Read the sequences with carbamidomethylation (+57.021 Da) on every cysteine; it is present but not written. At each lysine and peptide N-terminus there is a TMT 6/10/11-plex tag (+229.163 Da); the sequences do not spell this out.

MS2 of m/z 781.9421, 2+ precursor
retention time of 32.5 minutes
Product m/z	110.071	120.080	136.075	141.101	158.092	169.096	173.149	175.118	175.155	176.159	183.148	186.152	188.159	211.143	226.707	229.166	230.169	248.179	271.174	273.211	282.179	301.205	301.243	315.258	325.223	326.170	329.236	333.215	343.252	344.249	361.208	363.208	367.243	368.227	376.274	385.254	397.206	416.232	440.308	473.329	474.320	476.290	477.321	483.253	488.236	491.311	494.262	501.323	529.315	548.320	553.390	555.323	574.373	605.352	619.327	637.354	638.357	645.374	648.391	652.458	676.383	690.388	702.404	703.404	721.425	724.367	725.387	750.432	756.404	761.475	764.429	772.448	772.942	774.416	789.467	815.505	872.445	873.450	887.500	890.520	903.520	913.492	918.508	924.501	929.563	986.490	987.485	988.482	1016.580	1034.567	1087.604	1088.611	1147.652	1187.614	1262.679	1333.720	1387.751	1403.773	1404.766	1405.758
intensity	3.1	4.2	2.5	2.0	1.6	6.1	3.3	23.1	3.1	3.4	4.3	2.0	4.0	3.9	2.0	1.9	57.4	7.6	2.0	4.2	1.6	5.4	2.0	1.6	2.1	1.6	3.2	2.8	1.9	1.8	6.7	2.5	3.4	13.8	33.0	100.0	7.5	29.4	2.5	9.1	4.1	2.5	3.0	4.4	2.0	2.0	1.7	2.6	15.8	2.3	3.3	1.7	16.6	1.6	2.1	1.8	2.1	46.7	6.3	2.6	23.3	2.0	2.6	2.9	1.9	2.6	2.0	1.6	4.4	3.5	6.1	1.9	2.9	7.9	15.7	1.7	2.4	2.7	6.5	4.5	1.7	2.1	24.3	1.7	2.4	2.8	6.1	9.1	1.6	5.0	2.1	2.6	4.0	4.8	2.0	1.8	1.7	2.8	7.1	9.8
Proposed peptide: ADLFLEPGDK
Match probability: 0.99
Bonds covered: 8 of 9; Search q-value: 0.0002; Residues whose order the peaks leave open: G8-D9
Fragment ions:
- cleaved tag, 230.169
- y4+, 645.374
- y1+, 376.274
- b2+, 416.232
- b6+, 918.508
- b4+, 676.383
- b3+, 529.315
- b5+, 789.467
- y5+, 774.416
- internal LEPG, 397.206
- y6+, 887.500
- a4+, 648.391
- b1+, 301.205
- y7+, 1034.567
- b9+, 1187.614
- a6+, 890.520
- y5-H2O+, 756.404
- imm F, 120.080
- a1+, 273.211
- y8+, 1147.652
- a5+, 761.475
- precursor-H2O++, 772.942
- a3+, 501.323
- y3+, 548.320
- y9+, 1262.679

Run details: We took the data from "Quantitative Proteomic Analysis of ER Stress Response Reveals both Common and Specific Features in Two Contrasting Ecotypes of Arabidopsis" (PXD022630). Organism of origin: Arabidopsis thaliana. The sample: material: whole seedlings. The protease used was trypsin. Fragmentation: HCD; instrument: Q Exactive.